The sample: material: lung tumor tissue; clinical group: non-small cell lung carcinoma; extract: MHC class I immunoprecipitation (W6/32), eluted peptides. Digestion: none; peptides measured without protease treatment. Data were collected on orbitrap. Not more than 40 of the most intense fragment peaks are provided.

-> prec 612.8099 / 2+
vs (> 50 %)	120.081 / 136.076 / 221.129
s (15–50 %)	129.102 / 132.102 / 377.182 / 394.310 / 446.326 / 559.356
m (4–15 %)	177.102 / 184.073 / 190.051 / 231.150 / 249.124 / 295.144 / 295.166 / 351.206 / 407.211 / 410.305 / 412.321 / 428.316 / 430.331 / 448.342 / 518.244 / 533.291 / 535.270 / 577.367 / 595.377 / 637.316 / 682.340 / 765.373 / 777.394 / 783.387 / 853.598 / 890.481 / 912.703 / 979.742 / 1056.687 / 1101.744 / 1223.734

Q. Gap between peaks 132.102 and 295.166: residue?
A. They sit 163.064 apart, and that matches tyrosine (Y) (residue mass 163.063).

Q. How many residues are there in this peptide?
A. Its length is 9 residues.

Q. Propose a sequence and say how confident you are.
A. TFQMKFFYI (99%)

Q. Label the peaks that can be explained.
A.
120.081: immonium F
132.102: y1
136.076: immonium Y
221.129: a2
249.124: b2
295.144: FF internal
295.166: y2
377.182: b3
407.211: MKF internal
535.270: FQMK internal
765.373: b6-H2O
783.387: b6

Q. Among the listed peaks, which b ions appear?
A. b2, b3 and b6.

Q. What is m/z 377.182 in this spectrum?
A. The identity of the m/z 377.182 peak is b3: the first 3 residues (TFQ), charge 1+.